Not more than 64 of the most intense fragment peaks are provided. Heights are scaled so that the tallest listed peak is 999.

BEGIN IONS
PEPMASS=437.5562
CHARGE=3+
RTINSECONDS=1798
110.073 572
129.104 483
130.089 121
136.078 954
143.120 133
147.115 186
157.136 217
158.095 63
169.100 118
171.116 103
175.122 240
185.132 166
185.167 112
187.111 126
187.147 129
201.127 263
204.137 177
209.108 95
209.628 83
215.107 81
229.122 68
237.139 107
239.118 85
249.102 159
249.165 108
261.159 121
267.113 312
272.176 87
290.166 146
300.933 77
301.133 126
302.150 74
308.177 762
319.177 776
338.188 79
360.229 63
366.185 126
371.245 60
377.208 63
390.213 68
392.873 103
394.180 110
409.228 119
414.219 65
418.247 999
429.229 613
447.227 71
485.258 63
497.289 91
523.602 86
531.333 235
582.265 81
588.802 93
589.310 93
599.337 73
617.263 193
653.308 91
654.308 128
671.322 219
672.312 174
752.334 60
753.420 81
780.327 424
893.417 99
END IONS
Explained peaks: 175.122 -> y1 +R; 319.177 -> y3 +GS; 418.247 -> y4 +V; 209.628 -> y4++; 531.333 -> y5 +I; 617.263 -> b6; 780.327 -> b7 +Y; 893.417 -> b8 +I; 158.095 -> y1-NH3; 302.150 -> y3-NH3; 752.334 -> a7; 136.078 -> imm. Y
ID: KSNDDGYIVGSR - 0.90
Chemical formula: C54H87N17O21
Calculated monoisotopic mass: 1309.6262 Da
Mass error: +15.6 ppm
Intensity explained: 34%
Cleavages seen: 5 of 11
Protein: DNA polymerase III PolC-type (polC, A0A1D2JQL0)
Location: 877-888
Precursor neutral mass: 1309.647 Da
Order taken from the database: K1-G6, G10-S11

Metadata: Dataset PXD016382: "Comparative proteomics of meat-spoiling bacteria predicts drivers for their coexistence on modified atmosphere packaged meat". Sample details: material: bacterial cells; medium: meat simulation medium; time: exponential growth phase. Enzyme: trypsin. Acquisition details: instrument Q Exactive HF-X, fragmentation HCD.